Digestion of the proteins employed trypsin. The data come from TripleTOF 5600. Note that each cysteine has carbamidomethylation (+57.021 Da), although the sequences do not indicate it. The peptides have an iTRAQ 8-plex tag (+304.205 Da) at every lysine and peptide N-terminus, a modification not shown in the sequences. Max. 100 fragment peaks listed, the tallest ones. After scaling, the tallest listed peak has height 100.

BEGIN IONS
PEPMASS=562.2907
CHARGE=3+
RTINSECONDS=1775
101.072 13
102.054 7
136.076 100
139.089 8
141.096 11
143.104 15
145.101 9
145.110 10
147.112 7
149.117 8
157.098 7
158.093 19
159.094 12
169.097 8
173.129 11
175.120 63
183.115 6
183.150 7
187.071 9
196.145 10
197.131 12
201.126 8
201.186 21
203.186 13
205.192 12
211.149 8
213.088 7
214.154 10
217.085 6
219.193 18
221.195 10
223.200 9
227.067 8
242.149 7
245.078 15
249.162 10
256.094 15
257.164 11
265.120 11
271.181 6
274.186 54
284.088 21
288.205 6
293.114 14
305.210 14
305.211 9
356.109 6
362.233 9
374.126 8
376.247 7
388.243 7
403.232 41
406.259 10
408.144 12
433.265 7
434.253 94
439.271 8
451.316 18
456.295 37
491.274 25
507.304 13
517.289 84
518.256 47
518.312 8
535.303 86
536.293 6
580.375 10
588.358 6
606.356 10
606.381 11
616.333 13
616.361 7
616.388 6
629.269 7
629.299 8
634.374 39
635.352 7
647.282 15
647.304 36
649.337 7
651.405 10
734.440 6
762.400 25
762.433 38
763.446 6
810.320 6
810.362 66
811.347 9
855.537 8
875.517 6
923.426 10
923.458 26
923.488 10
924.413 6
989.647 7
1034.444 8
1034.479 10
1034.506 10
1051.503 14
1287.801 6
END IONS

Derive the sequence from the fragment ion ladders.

A neutral mass of 1683.850 Da follows from the precursor at m/z 562.2907 with charge 3+.

Stepping through the y ions from the C-terminus, beginning from water plus a proton (19.018):
y1 175.120: +156.102 = R
y2 274.186: +99.066 = V
y3 403.232: +129.046 = E
y4 518.256: +115.024 = D
y5 647.304: +129.048 = E
y6 810.362: +163.058 = Y
y7 923.458: +113.096 = L/I
y8 1051.503: +128.045 = Q
Gap between the last y ion and the whole peptide (MH+): 633.35 = a gap of unknown composition

b ions: N-terminus first, starting mass one proton (1.007):
b1 434.253: +433.246 = E with the terminal +304.21
b2 535.303: +101.050 = T
b3 634.374: +99.071 = V
b4 762.433: +128.059 = Q
b5 875.517: +113.084 = L/I

Peptide: ETVQLYEDEVR | calculated mass: 1683.862 Da. Note that the steps do not separate L from I.

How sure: very high, 99%
Annotation:
136.076  imm. Y
434.253  b1
535.303  b2
517.289  b2-H2O
810.362  y6
175.120  y1
274.186  y2
518.256  y4
403.232  y3
634.374  b3
762.433  b4
647.304  y5
923.458  y7
158.093  y1-NH3
245.078  int(ED)
293.114  int(YE)
1051.503  y8
101.072  imm. Q
507.304  a2
408.144  int(YED)
606.381  a3
257.164  y2-NH3
265.120  int(YE-CO)
406.259  a1
1034.479  y8-NH3
214.154  int(QL-CO)
629.299  y5-H2O
227.067  int(ED-H2O)
102.054  imm. E
242.149  int(QL)
616.361  b3-H2O
734.440  a4
875.517  b5
217.085  int(ED-CO)